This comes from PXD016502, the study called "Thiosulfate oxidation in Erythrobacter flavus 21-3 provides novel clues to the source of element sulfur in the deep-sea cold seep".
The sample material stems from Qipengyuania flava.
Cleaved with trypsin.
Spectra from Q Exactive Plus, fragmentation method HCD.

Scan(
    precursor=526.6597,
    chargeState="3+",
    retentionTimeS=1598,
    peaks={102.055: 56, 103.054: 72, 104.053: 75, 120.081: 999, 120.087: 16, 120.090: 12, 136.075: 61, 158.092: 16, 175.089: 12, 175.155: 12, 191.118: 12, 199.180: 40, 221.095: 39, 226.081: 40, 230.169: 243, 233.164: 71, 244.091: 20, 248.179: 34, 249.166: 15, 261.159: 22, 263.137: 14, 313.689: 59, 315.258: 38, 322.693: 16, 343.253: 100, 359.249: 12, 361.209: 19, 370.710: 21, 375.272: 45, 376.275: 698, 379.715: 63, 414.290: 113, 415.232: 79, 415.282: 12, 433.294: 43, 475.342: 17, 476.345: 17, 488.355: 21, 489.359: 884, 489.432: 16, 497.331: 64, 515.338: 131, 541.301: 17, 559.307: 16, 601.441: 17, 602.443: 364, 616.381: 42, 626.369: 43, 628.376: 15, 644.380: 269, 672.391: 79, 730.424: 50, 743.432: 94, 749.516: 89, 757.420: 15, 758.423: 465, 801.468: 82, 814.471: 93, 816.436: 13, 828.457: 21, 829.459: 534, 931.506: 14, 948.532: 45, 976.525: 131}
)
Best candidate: [+229.1629]-IATENAFLLK[+229.1629] (prob. 0.99)
Chemical formula: C68[13C]8H126N14[15N]2O19
Precursor error: -1.4 ppm
Explained intensity: 82%
Bond coverage: 9 of 9
Protein match: Efflux RND transporter periplasmic adaptor subunit (D0Y83_08880, A0A222EUY4)
Measured neutral mass: 1576.957 Da
Order taken from the database: none
Peak identities:
376.28: y1
489.36: y2
602.44: y3
749.52: y4
343.25: b1
414.29: b2
515.34: b3
644.38: b4
758.42: b5
829.46: b6
976.53: b7
359.25: y1-17
497.33: b3-18
626.37: b4-18
315.26: a1
616.38: a4
730.42: a5
801.47: a6
948.53: a7
226.08: internal-EN-18
233.16: internal-FL-28
244.09: internal-EN
261.16: internal-FL
102.06: Imm-E
120.08: Imm-F
230.17: whole tag